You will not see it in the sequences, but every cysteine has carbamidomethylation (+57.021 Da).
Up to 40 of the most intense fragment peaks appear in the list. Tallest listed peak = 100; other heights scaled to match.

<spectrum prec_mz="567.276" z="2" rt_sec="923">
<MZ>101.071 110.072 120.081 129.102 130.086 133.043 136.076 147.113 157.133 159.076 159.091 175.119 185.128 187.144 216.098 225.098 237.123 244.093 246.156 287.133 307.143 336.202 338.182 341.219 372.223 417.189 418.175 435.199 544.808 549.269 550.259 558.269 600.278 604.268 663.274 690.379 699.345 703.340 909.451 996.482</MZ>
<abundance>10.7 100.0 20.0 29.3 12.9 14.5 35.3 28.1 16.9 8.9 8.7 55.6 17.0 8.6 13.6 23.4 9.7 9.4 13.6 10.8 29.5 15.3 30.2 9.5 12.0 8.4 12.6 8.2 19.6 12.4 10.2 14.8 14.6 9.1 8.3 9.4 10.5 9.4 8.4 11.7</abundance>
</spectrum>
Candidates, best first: {"HSDLFVQCK": "99%"}
Mods: only the fixed ones; Elemental formula: C49H76N14O15S; Backbone bonds with an ion: 6 of 8; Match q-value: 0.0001; Neutral mass: 1132.537 Da
Labelled peaks: 101.071 [immonium Q], 110.072 [immonium H], 120.081 [immonium F], 129.102 [y1-H2O], 130.086 [y1-NH3], 133.043 [immonium C(cam)], 147.113 [y1], 225.098 [b2], 307.143 [y2], 417.189 [y3-H2O], 418.175 [y3-NH3], 435.199 [y3], 558.269 [prec-H2O^2+], 600.278 [b5], 699.345 [b6], 909.451 [y7], 996.482 [y8]

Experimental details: The material is from Arabidopsis thaliana. Sample conditions: material: anthers; time: flower stage 12-15; genotype: QQS overexpression (35S:QQS-GFP); extract: anti-GFP immunoprecipitation. Enzyme used for proteolysis: trypsin. Fragmentation: HCD; instrument: LTQ.